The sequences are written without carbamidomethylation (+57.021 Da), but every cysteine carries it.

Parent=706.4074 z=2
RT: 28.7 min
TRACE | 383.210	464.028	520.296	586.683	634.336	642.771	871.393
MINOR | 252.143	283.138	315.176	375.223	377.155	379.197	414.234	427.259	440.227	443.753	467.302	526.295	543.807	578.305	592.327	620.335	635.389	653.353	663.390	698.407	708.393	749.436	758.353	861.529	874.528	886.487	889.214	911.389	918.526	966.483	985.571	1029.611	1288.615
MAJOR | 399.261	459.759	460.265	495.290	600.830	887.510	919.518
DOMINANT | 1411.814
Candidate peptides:
1. LEAIVHPLVGAHR, 0.90
Calculated mass: 1410.8096 Da | Precursor mass error: -6.6 ppm | Explained intensity: 38% | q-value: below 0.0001 | Organism: Caulobacter vibrioides | Stretches of unproven order: L1-I4, P7-G10, A11-R13
Matched peaks:
- y7^2+, 375.223
- y3, 383.210
- a4, 399.261
- b4, 427.259
- y8^2+, 443.753
- a6, 635.389
- b6, 663.390
- y7, 749.436
- y8, 886.487
- y9, 985.571
- b10, 1029.611
- p, 1411.814

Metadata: The sample was obtained from Caulobacter vibrioides NA1000. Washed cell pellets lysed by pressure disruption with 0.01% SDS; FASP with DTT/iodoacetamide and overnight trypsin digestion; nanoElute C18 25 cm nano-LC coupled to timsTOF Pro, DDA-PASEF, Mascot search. The sample: strain: NA1000; material: whole cells. Cleaved with trypsin. MS instrument: timsTOF Pro.